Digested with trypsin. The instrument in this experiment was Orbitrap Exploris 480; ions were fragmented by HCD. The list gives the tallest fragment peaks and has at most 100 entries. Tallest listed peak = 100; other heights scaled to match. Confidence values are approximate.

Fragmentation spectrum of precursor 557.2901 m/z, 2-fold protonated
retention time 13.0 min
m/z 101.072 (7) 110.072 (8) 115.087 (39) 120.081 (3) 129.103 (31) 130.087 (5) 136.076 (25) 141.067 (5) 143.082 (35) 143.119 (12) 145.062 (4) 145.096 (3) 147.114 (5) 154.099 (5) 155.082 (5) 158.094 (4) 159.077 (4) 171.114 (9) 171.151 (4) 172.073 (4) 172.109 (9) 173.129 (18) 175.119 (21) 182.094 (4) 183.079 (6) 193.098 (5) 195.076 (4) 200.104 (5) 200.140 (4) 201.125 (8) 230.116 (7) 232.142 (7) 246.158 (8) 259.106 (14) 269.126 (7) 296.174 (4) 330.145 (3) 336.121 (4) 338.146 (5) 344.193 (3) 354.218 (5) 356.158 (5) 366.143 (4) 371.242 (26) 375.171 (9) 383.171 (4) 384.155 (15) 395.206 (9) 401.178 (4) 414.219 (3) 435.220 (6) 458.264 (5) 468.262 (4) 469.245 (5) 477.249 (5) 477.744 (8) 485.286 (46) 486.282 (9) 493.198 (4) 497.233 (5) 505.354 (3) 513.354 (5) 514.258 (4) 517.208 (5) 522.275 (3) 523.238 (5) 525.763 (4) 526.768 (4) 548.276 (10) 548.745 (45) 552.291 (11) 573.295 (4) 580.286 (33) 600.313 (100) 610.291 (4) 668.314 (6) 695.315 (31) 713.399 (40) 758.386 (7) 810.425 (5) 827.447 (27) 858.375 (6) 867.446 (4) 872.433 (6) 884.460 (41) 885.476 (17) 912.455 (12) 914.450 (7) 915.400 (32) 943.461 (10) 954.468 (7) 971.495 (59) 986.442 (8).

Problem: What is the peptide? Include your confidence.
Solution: {"AASGNIDNPVR": "near certain, 99%"}

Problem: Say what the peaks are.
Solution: a2 at 115.087, int AS-H2O at 141.067, b2 at 143.082, int SG at 145.062, y1-NH3 at 158.094, int AS at 159.077, int GN at 172.073, y1 at 175.119, b3 at 230.116, int SGN at 259.106, b4-H2O at 269.126, int ASGN at 330.145, y3-NH3 at 354.218, y3 at 371.242, b5-H2O at 383.171, b5-NH3 at 384.155, b5 at 401.178, y7(2+) at 414.219, y4-NH3 at 468.262, y9-H2O(2+) at 477.249, y9-NH3(2+) at 477.744, y4 at 485.286, b6-NH3 at 497.233, b6 at 514.258, parent-H2O(2+) at 548.276, y5 at 600.313, y6 at 713.399, y7-NH3 at 810.425, y7 at 827.447, y8-NH3 at 867.446, y8 at 884.460, y9-NH3 at 954.468, y9 at 971.495
Likely interfering peptide: QAGYDGQYGR (2+, m/z 557.75): b2 at 200.104, y2 at 232.142, y3 at 395.206, y5 at 580.286, y6 at 695.315, y7 at 858.375, y8 at 915.400, y9 at 986.442